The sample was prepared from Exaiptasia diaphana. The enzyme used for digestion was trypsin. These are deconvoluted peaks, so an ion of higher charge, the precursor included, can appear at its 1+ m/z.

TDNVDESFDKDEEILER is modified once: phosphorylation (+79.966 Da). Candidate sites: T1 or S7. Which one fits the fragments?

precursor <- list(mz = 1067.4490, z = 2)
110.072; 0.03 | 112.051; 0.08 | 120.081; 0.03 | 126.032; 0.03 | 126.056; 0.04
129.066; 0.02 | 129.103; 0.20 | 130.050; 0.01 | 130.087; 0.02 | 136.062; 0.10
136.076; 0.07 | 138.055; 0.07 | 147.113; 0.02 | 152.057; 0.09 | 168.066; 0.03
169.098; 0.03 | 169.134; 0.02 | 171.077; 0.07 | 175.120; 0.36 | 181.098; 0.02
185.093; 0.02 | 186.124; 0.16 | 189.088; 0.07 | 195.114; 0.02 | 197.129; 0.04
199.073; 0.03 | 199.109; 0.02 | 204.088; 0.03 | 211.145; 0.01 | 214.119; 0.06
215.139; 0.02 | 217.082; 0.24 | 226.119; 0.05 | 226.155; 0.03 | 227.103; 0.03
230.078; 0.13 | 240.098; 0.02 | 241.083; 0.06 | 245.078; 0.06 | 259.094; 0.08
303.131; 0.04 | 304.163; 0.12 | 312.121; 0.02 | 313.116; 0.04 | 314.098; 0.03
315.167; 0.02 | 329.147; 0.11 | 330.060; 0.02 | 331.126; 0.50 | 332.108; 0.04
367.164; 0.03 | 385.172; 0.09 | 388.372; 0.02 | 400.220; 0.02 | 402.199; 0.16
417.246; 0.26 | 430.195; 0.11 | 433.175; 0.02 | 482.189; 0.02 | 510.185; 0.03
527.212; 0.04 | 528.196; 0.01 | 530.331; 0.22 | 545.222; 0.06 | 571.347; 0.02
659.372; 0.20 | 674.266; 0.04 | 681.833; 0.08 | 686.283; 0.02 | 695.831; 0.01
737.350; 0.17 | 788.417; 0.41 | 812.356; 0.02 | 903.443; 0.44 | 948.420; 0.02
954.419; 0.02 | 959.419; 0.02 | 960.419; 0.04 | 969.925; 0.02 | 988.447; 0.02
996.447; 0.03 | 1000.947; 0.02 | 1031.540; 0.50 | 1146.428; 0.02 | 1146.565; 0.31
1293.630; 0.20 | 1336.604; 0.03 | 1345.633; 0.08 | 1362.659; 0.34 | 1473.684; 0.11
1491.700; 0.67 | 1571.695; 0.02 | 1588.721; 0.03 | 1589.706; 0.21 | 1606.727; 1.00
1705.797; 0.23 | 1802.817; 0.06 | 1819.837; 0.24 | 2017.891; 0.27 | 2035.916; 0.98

Localized to S7: TDNVDES(ph)FDKDEEILER. Placement on S7 fits b2 at 217.082, b3 at 331.126 and b4 at 430.195; placement on T1 does not.

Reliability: confident
Assigned peaks: 120.081 F immonium | 175.120 y1 | 186.124 internal-NV-CO | 189.088 a2 | 199.073 b2-H2O | 214.119 internal-NV | 217.082 b2 | 230.078 internal-DN | 241.083 internal-EE-H2O | 245.078 internal-DE | 259.094 internal-EE | 303.131 a3 | 304.163 y2 | 313.116 b3-H2O | 314.098 b3-NH3 | 329.147 internal-DNV | 331.126 b3 | 400.220 y3-NH3 | 402.199 a4 | 417.246 y3 | 430.195 b4 | 527.212 b5-H2O | 528.196 b5-NH3 | 530.331 y4 | 545.222 b5 | 659.372 y5 | 674.266 b6 | 681.833 y11-H3PO4(2+) | 788.417 y6 | 903.443 y7 | 959.419 y15(2+) | 1031.540 y8 | 1146.565 y9 | 1293.630 y10 | 1362.659 y11-H3PO4 | 1491.700 y12-H3PO4 | 1606.727 y13-H3PO4 | 1705.797 y14-H3PO4 | 1819.837 y15-H3PO4